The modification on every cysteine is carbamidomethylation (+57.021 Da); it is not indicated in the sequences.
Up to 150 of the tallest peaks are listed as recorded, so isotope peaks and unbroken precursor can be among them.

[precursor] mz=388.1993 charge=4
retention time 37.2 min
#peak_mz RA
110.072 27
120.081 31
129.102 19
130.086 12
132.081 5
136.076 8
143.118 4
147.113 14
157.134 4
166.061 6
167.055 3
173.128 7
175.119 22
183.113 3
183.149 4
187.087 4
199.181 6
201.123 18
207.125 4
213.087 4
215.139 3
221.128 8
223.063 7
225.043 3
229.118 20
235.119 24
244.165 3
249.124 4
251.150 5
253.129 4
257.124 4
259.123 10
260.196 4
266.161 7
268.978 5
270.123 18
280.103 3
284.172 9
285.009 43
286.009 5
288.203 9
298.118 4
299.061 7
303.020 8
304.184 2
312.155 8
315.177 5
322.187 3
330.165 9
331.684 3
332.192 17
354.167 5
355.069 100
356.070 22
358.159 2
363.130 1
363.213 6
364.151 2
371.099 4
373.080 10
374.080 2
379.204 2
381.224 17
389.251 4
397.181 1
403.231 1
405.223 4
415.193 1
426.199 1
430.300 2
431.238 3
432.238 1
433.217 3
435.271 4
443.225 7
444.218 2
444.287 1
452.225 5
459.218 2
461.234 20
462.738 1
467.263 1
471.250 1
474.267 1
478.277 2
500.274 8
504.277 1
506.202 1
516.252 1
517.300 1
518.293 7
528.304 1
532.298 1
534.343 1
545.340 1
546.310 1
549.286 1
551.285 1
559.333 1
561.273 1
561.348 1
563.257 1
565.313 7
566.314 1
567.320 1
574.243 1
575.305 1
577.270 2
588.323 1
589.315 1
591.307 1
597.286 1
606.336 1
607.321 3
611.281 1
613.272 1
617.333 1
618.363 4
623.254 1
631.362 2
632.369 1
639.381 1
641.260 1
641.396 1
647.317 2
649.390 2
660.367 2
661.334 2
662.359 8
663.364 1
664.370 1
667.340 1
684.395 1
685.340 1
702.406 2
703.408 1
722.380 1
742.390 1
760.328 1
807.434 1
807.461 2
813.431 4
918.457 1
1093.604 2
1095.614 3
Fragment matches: 147.113 -> y_1 +K; 284.172 -> y_2 +H; 381.224 -> y_3 +P; 631.362 -> y_5 +LH; 702.406 -> y_6 +A; 661.334 -> y_11++; 229.118 -> b_2 +VE; 330.165 -> b_3 +T; 129.102 -> y_1-H2O; 130.086 -> y_1-NH3; 266.161 -> y_2-H2O; 363.213 -> y_3-H2O; 500.274 -> y_4-H2O; 813.431 -> y_7-NH3; 471.250 -> y_8-NH3++; 312.155 -> b_3-H2O; 459.218 -> b_4-H2O; 574.243 -> b_5-H2O; 201.123 -> a_2; 322.187 -> int(ALH); 364.151 -> int(TFD); 110.072 -> imm H; 120.081 -> imm F; 632.369 -> y_5 13C; 703.408 -> y_6 13C
Candidate: VETFDQQALHPHK - 99%
Modified residues: none | Elemental formula: C69H104N20O21 | Calculated mass: 1548.7685 Da | Bond coverage: 7 of 12 | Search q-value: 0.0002 | Observed mass: 1548.768 Da | Stretches of unproven order: V1-E2, F4-Q7, L9-H10

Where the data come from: The sample comes from Schistosoma mansoni. Conditions of this sample: material: male posterior third (back end); time: adult, 45 days after mouse infection; sex: male. The protein sample was treated with trypsin for digestion.